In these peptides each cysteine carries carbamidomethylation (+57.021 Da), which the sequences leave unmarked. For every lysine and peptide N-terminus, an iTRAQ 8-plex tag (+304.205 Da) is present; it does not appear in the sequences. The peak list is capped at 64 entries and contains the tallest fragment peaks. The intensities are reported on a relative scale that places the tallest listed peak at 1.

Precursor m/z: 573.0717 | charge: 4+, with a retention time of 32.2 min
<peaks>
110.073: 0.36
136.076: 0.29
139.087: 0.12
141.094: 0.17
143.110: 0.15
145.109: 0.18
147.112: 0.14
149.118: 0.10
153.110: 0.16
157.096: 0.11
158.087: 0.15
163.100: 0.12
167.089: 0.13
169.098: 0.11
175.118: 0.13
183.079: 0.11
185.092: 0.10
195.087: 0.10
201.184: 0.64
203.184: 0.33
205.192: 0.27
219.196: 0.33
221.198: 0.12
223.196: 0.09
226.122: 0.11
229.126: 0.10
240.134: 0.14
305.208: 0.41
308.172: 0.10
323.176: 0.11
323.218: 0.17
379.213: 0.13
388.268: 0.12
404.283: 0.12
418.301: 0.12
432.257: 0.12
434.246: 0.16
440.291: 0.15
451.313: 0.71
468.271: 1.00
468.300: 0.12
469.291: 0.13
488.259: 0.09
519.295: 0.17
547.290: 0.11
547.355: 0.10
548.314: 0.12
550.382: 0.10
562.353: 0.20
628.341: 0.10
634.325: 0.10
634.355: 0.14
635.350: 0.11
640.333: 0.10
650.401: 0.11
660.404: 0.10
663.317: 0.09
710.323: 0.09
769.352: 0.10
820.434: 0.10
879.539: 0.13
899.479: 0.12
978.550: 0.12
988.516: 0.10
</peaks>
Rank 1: YPSPAALGHLQAEAQK
Probability: 0.90
PTMs: only the fixed ones | Molecular formula: C89[13C]14H165N27[15N]2O29 | Precursor mass error: -7.0 ppm | Share of listed intensity explained: 31% | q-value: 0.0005
Peak annotations:
<peaks>
110.073: 0.36 immonium H
136.076: 0.29 immonium Y
139.087: 0.12 n/a
141.094: 0.17 n/a
143.110: 0.15 n/a
145.109: 0.18 n/a
147.112: 0.14 n/a
149.118: 0.10 n/a
153.110: 0.16 n/a
157.096: 0.11 n/a
158.087: 0.15 n/a
163.100: 0.12 n/a
167.089: 0.13 n/a
169.098: 0.11 n/a
175.118: 0.13 n/a
183.079: 0.11 n/a
185.092: 0.10 n/a
195.087: 0.10 n/a
201.184: 0.64 n/a
203.184: 0.33 n/a
205.192: 0.27 n/a
219.196: 0.33 n/a
221.198: 0.12 n/a
223.196: 0.09 n/a
226.122: 0.11 n/a
229.126: 0.10 n/a
240.134: 0.14 int. PAA
305.208: 0.41 whole tag
308.172: 0.10 n/a
323.176: 0.11 n/a
323.218: 0.17 n/a
379.213: 0.13 n/a
388.268: 0.12 n/a
404.283: 0.12 n/a
418.301: 0.12 n/a
432.257: 0.12 n/a
434.246: 0.16 n/a
440.291: 0.15 n/a
451.313: 0.71 y_1
468.271: 1.00 b_1
468.300: 0.12 n/a
469.291: 0.13 n/a
488.259: 0.09 n/a
519.295: 0.17 n/a
547.290: 0.11 int. PAALGH
547.355: 0.10 n/a
548.314: 0.12 n/a
550.382: 0.10 n/a
562.353: 0.20 n/a
628.341: 0.10 n/a
634.325: 0.10 n/a
634.355: 0.14 n/a
635.350: 0.11 n/a
640.333: 0.10 n/a
650.401: 0.11 y_3
660.404: 0.10 n/a
663.317: 0.09 n/a
710.323: 0.09 n/a
769.352: 0.10 n/a
820.434: 0.10 b_13^2+
879.539: 0.13 n/a
899.479: 0.12 n/a
978.550: 0.12 y_6
988.516: 0.10 n/a
</peaks>

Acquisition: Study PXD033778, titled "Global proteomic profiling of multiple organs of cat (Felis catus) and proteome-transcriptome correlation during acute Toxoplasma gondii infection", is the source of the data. Species sampled: Felis catus. Conditions of this sample: time: 7 days post-infection. Cleaved with trypsin. Recorded on TripleTOF 5600.